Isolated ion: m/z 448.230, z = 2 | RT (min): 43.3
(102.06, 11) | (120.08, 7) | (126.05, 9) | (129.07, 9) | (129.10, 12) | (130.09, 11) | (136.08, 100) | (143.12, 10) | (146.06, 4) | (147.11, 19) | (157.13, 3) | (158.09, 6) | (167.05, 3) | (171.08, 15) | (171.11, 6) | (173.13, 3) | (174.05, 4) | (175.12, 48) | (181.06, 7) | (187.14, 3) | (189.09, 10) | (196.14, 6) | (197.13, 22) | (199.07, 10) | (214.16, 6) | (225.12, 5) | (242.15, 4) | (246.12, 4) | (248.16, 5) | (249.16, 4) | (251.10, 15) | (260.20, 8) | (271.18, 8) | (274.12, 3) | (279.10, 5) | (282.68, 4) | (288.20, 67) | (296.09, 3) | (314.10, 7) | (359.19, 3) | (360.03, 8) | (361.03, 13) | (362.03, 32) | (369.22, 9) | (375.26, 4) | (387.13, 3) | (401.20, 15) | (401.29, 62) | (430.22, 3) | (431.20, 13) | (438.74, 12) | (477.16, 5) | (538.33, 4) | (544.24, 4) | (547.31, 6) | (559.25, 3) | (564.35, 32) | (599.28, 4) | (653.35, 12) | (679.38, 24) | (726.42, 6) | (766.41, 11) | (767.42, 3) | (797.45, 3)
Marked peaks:
ion	m/z
immonium Y	136.08
y2	288.20
y3	401.29
y1	175.12
y4	564.35
y5	679.38
int(DY-CO)	251.10
y6	766.41
a1	102.06
b2-H2O	199.07
a2	189.09
y2-NH3	271.18
b3-H2O	314.10
y1-NH3	158.09
b4-H2O	477.16
int(DY)	279.10
y4²⁺	282.68
Call: ESDYILR
Probability: 0.99
Modified residues: none
Share of listed intensity explained: 54%
Cleavages seen: 6 of 6
Measured neutral mass: 894.445 Da
Order not fixed by the main ion series: none

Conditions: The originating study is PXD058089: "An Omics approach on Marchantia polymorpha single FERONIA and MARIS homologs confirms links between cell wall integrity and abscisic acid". The specimen is from Marchantia polymorpha. Sample details: run type: fraction series; material: thallus with rhizoids; pooled conditions: Tak-1, Tak-2, Mpfer-1, Mpmri-1; extract: strong cation exchange fractionation; fraction: SCX fraction 6. Digestion protease: trypsin. For these measurements the instrument was Q Exactive Plus and fragmentation was done by HCD.